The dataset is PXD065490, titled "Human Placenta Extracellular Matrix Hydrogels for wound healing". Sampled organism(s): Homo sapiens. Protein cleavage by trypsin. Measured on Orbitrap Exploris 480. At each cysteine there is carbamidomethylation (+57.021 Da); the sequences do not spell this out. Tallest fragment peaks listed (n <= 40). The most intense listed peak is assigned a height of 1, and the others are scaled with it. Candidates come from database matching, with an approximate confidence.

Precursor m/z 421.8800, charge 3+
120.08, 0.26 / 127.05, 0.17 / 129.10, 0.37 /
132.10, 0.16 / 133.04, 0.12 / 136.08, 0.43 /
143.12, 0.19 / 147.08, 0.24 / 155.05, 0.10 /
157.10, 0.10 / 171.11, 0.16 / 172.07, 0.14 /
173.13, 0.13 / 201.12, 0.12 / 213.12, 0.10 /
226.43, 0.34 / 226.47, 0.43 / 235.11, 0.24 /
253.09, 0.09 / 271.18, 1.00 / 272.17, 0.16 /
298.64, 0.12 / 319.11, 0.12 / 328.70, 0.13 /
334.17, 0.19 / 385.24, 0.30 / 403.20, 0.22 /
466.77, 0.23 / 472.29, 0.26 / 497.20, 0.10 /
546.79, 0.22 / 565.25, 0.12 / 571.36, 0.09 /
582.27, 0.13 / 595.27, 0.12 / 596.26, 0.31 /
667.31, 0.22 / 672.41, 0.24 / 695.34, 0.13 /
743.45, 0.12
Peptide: GNCYLDIRPR (0.99)
Modifications: only the fixed ones | Elemental formula: C53H86N18O16S | Calculated mass: 1262.6190 Da | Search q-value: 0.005 | Source protein: Fibrillin-1 (FBN1, P35555) | Location: 1532-1541 | Neutral mass: 1262.618 Da | Specificity: one end was not made by the enzyme
Peak labels: 133.04 is Imm-C(cam); 136.08 is Imm-Y; 155.05 is b2-NH3; 172.07 is b2; 271.18 is y4++; 272.17 is y2; 328.70 is y5++; 385.24 is y6++; 466.77 is y7++; 546.79 is y8++